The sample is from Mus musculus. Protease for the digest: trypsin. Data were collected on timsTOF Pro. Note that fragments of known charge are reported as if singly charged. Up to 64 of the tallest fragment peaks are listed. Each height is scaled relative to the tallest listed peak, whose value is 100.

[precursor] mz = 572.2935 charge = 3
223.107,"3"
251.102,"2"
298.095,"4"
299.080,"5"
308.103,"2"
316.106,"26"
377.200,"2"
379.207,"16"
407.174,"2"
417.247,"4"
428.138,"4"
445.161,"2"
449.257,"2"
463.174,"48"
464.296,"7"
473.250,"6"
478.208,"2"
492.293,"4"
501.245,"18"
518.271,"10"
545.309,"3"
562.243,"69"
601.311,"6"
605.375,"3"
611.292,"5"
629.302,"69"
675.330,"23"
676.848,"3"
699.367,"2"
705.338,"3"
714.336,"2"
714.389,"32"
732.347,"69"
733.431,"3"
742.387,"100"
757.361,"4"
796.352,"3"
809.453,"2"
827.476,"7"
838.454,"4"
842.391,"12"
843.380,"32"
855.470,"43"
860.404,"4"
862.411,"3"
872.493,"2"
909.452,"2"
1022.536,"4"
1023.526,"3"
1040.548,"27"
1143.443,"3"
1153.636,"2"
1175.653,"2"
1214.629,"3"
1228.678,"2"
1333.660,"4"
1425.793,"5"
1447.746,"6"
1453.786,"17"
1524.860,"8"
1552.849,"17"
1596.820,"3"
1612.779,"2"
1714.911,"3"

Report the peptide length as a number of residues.
The peptide is 14 residues long.

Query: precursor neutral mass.
1713.859 Da, calculated as (m/z − 1.00728) × 3.

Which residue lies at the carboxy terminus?
H, histidine.

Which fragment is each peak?
m/z 316.11: y2 +C(+57.02)H
m/z 463.17: y3 +F
m/z 562.24: y4 +V
m/z 675.33: y5 +I
m/z 732.35: y6 +G
m/z 860.40: y7 +Q
m/z 1214.63: y10 +QIL
m/z 251.10: b2 +SY
m/z 501.25: b4 +LH
m/z 629.30: b5 +Q
m/z 742.39: b6 +I
m/z 855.47: b7 +L
m/z 1040.55: b9 +QG
m/z 1153.64: b10 +I
m/z 298.10: y2-H2O
m/z 445.16: y3-H2O
m/z 843.38: y7-NH3
m/z 1447.75: y12-NH3
m/z 611.29: b5-H2O
m/z 1022.54: b9-H2O
m/z 1023.53: b9-NH3
m/z 223.11: a2
m/z 473.25: a4
m/z 601.31: a5
m/z 714.39: a6
m/z 827.48: a7
m/z 308.10: int. FC(+57.02)
m/z 379.21: int. LHQ
m/z 407.17: int. VFC(+57.02)
m/z 417.25: int. GIVF
m/z 492.29: int. LHQI

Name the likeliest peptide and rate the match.
SYLHQILQGIVFC(+57.02)H
ID confidence: 99%

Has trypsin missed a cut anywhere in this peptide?
None were missed.

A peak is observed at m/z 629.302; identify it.
m/z 629.302 is due to b5, that is, the first 5 residues (SYLHQ), charge 1+.

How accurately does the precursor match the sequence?
A theoretical m/z of 572.2960 puts the error at -4.3 ppm.

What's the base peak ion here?
Ion: b6. m/z: 742.387. Corresponds to the first 6 residues (SYLHQI), charge 1+.